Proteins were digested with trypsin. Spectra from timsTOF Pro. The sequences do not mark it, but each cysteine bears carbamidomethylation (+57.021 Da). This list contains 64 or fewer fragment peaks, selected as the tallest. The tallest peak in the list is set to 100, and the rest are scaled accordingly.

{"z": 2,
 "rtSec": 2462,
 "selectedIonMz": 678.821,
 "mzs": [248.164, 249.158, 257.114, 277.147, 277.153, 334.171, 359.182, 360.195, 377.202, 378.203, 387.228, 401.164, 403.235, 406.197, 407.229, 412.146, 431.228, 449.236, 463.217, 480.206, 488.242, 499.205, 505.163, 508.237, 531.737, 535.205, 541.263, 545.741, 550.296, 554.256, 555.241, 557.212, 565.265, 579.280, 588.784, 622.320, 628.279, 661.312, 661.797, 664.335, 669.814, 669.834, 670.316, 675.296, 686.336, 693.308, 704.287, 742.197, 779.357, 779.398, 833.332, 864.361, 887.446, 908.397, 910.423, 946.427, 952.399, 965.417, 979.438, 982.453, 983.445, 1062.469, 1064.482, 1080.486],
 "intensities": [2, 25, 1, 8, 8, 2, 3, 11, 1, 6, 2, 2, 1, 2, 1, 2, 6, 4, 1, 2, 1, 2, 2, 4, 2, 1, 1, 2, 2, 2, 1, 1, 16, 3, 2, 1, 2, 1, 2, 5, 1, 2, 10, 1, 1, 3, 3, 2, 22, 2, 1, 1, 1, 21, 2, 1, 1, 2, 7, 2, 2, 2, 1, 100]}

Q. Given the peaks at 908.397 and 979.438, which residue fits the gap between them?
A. Peak-to-peak difference 71.041; matches alanine (A), residue mass 71.037.

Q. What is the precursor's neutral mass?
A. From (m/z − 1.00728) × 2 we get 1355.627 Da.

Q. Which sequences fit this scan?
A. {"YITAEDVGMETK": "firm"}

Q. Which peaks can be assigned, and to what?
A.
* 248.164 = y2
* 249.158 = a2
* 277.153 = b2
* 360.195 = b3-H2O
* 377.202 = y3
* 378.203 = b3
* 401.164 = internal EDVG
* 431.228 = b4-H2O
* 449.236 = b4
* 508.237 = y4
* 531.737 = y10-H2O^2+
* 565.265 = y5
* 588.784 = y11-NH3^2+
* 664.335 = y6
* 669.814 = precursor-H2O^2+
* 670.316 = precursor-NH3^2+
* 675.296 = b6-H2O
* 693.308 = b6
* 779.357 = y7
* 908.397 = y8
* 979.438 = y9
* 1062.469 = y10-H2O
* 1080.486 = y10

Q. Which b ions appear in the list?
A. b2, b3, b4 and b6.